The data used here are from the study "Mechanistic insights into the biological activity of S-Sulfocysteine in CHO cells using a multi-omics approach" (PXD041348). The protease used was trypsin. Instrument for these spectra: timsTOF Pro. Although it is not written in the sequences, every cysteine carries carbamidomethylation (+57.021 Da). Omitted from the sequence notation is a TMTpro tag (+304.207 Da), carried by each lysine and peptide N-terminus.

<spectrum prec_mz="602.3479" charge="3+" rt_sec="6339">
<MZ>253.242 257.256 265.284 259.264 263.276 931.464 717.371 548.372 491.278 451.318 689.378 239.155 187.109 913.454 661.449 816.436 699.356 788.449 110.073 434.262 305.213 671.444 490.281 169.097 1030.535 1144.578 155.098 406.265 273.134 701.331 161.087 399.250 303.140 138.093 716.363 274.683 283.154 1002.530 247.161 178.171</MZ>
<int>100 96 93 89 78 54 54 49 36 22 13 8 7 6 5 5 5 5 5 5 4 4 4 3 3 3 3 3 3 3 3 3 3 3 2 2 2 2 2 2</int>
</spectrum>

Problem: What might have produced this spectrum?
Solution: EGPEVDVNLPK, very strong

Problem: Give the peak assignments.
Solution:
m/z 305.21: intact tag
m/z 406.27: a1
m/z 434.26: b1
m/z 451.32: y1
m/z 491.28: b2
m/z 548.37: y2
m/z 661.45: y3
m/z 689.38: a4
m/z 699.36: b4-H2O
m/z 717.37: b4
m/z 788.45: a5
m/z 816.44: b5
m/z 913.45: b6-H2O
m/z 931.46: b6
m/z 1030.54: b7
m/z 1144.58: b8